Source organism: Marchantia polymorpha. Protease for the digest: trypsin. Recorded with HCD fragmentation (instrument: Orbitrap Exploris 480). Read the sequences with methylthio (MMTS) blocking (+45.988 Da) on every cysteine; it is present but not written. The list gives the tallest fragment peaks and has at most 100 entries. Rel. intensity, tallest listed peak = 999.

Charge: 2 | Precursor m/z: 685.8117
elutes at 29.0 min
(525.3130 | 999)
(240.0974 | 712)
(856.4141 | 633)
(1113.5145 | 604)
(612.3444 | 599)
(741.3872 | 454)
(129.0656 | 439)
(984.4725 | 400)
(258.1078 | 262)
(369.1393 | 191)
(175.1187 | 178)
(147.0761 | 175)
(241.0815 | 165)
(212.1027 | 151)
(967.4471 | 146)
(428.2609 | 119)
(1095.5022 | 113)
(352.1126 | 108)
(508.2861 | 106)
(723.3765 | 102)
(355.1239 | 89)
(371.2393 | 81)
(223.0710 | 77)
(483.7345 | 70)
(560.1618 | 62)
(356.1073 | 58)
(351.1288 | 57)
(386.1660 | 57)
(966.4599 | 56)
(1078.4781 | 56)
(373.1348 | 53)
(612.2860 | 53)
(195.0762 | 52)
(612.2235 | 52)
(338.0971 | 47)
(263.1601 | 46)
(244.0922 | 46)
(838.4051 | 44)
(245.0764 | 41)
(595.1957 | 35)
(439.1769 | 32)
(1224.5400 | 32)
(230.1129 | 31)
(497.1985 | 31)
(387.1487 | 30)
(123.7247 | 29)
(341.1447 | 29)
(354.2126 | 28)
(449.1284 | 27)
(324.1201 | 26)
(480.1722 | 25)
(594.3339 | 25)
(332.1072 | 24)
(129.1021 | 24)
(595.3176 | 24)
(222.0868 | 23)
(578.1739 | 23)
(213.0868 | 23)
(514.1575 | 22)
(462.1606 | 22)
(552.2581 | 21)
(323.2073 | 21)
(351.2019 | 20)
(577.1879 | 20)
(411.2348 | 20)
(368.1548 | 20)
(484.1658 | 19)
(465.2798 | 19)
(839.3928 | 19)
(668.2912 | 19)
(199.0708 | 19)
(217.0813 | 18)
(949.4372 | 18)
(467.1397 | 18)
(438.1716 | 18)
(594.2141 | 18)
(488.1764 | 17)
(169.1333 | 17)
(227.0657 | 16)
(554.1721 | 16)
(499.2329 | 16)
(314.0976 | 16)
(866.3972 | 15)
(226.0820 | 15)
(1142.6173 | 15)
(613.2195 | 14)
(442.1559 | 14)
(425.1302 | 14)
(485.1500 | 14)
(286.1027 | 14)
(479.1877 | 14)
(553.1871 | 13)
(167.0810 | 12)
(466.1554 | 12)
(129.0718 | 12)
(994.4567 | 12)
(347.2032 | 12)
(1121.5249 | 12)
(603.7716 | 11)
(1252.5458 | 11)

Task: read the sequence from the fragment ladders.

The precursor m/z of 685.8117 at charge 2+ translates to a neutral mass of 1369.609 Da.

Beginning at water plus a proton (19.018), read the y ions from the C-terminus:
y1 175.1187: +156.1009 = R
y3 371.2393: +196.1206 = maybe P + V; order not shown
y4 428.2609: +57.0216 = G
y5 525.3130: +97.0521 = P
y6 612.3444: +87.0314 = S
y7 741.3872: +129.0428 = E
y8 856.4141: +115.0269 = D
y9 984.4725: +128.0584 = Q
y10 1113.5145: +129.0420 = E
Subtract the last y ion from the whole peptide (MH+): 257.10 = maybe A + W, or E + Q; order not shown

From the N-terminus, the b series, with one proton (1.007) as its origin:
b2 258.1078: +257.1005 = maybe A + W, or E + Q; order not shown
b3 387.1487: +129.0409 = E

These steps get as far as [gap 257.1005]EQDESPG[gap 196.1206]R, leaving the gaps open.

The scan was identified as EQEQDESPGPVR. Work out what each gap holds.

Gap 257.1005 -> EQ (257.101)
Gap 196.1206 -> PV (196.121)
Calculated mass 1369.611 Da; observed 1369.609 Da.

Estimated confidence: 99%
What each peak is:
y1+ 175.1187
internal ES-H2O 199.0708
internal ES 217.0813
internal DE-H2O 227.0657
a2+ 230.1129
b2-H2O+ 240.0974
b2-NH3+ 241.0815
internal QD 244.0922
internal DE 245.0764
b2+ 258.1078
internal DES-H2O 314.0976
internal DES 332.1072
internal PGPV 351.2019
y3-NH3+ 354.2126
internal EQD-H2O 355.1239
internal QEQ-H2O 368.1548
b3-H2O+ 369.1393
y3+ 371.2393
internal EQD 373.1348
internal QEQ 386.1660
b3+ 387.1487
y4-NH3+ 411.2348
y4+ 428.2609
y9-H2O++ 483.7345
b4-H2O+ 497.1985
y5-NH3+ 508.2861
y5+ 525.3130
y6-H2O+ 594.3339
y6-NH3+ 595.3176
b5-H2O+ 612.2235
y11-H2O++ 612.2860
y6+ 612.3444
y7-H2O+ 723.3765
y7+ 741.3872
y8-H2O+ 838.4051
y8-NH3+ 839.3928
y8+ 856.4141
y9-H2O+ 966.4599
y9-NH3+ 967.4471
y9+ 984.4725
y10-H2O+ 1095.5022
y10+ 1113.5145
y11-NH3+ 1224.5400